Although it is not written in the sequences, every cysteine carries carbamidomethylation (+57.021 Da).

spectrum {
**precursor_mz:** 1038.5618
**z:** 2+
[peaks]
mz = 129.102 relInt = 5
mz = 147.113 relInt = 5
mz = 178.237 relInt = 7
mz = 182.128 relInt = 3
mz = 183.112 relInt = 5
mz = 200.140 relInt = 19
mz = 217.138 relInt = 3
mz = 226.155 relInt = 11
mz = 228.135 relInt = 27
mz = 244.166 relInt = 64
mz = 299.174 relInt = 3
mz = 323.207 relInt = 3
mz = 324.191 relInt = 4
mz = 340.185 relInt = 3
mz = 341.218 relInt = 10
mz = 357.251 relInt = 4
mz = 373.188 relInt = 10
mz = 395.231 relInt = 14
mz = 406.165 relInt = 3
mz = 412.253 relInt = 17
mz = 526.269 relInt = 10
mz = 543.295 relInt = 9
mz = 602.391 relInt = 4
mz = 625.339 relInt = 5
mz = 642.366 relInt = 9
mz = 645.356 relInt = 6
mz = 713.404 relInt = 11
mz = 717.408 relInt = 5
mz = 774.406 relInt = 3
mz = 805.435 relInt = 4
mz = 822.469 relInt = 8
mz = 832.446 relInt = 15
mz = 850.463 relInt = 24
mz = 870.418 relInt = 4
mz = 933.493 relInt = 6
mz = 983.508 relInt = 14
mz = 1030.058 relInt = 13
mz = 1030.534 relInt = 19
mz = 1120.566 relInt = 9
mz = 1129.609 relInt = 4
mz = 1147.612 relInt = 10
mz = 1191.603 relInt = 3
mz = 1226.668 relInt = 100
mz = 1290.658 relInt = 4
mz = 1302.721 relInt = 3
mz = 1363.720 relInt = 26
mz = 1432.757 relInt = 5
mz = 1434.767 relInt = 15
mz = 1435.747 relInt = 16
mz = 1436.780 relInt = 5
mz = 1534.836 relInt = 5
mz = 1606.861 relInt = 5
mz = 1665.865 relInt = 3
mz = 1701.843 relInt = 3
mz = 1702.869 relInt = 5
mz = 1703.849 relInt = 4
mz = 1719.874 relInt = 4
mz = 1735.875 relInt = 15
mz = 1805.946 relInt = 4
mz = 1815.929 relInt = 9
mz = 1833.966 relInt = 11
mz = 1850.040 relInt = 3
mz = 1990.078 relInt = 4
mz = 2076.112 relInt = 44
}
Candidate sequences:
1) QVIAMVAHPELIESSNLPK 0.99
Elemental formula: C92H154N24O28S
Theoretical neutral mass: 2075.1085 Da
Explained intensity: 74%
Cleavages seen: 13 of 18
Organism: Trichoplusia ni
Precursor neutral mass: 2075.109 Da
Order not shown by the fragments: Q1-V2, E10-I12, S14-N16
Peak assignments:
m/z 1226.668: y_11
m/z 244.166: y_2
m/z 2076.112: precursor
m/z 228.135: b_2
m/z 1363.720: y_12
m/z 850.463: b_8
m/z 200.140: a_2
m/z 412.253: b_4
m/z 832.446: b_8-H2O
m/z 1434.767: y_13
m/z 395.231: b_4-NH3
m/z 1030.058: precursor-NH3^2
m/z 226.155: y_2-H2O
m/z 713.404: b_7
m/z 341.218: b_3
m/z 526.269: b_5-NH3
m/z 373.188: int AMVA
m/z 642.366: b_6
m/z 543.295: b_5
m/z 1815.929: b_17-NH3
m/z 822.469: a_8
m/z 645.356: y_6
m/z 147.113: y_1
m/z 129.102: y_1-H2O
m/z 625.339: b_6-NH3
m/z 1702.869: b_16-NH3
m/z 324.191: b_3-NH3
m/z 357.251: y_3
m/z 1129.609: y_10
m/z 1719.874: b_16
m/z 340.185: int PEL
m/z 1302.721: b_12
m/z 774.406: y_7
m/z 323.207: b_3-H2O
m/z 1701.843: b_16-H2O

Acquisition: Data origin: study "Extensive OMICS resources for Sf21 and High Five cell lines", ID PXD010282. The study's record names Spodoptera frugiperda and Trichoplusia ni. Protease: trypsin. Fragment peaks have been charge-reduced to 1+ wherever their charge could be determined.